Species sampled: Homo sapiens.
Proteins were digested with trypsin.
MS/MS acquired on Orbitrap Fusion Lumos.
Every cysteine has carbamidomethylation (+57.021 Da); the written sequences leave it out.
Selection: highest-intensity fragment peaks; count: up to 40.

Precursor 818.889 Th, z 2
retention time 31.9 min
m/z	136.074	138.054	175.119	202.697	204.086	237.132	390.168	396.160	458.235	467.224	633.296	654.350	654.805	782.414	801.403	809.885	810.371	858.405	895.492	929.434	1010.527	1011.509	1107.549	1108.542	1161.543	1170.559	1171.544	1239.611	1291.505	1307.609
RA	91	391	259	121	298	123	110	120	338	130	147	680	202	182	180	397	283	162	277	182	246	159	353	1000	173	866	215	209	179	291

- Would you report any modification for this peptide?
  None.

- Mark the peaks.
  1170.559 y10, 654.350 y6, 809.885 parent-H2O²⁺, 458.235 y4, 1307.609 y11, 810.371 parent-NH3²⁺, 895.492 y8, 175.119 y1, 1010.527 y9, 782.414 y7, 1161.543 b10-H2O, 467.224 b4, 237.132 internal VH

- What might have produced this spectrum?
  ETVHCDLQPVGPER
How sure: very strong, 99%

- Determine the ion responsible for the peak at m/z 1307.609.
  m/z 1307.609: y11, the last 11 residues (HCDLQPVGPER), charge 1+.

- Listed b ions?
  b4.

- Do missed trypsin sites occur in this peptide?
  Missed sites: 0.

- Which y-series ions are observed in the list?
  y1, y4, y6, y7, y8, y9, y10 and y11.